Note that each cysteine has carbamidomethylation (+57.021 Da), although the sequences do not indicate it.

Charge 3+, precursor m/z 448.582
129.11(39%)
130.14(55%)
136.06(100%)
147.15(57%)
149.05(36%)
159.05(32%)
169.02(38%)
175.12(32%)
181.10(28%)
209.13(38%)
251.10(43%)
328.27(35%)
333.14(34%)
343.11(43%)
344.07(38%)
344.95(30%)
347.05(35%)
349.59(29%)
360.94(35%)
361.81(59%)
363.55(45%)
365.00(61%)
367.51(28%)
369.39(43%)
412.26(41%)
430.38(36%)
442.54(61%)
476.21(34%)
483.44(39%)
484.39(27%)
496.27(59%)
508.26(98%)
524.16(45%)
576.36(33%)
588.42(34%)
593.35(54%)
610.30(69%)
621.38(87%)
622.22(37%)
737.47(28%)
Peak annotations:
129.11,y1-H2O
136.06,Imm-Y
147.15,y1
251.10,b2
333.14,y3
367.51,b7^2
442.54,precursor-H2O^3
476.21,y8^2
496.27,y4
508.26,b5
610.30,y5
621.38,b6
622.22,b6 13C
Peptide: LHAADLLNYSVK, probability 99%
Mods: none
Chemical formula: C61H98N16O18
Monoisotopic mass: 1342.7245 Da
Backbone bonds with an ion: 8 of 11
Measured neutral mass: 1342.724 Da
Order not fixed by the main ion series: L1-H2, S10-V11

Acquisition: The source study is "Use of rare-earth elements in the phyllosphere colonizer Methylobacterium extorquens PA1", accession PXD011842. The sample was prepared from Methylorubrum extorquens PA1. Conditions of this sample: strain: PA1; material: bacterial cells. Cleavage enzyme: trypsin. The measurements used Orbitrap Fusion as the mass spectrometer and HCD for fragmentation. Expect fragment mass errors of up to 0.5 m/z.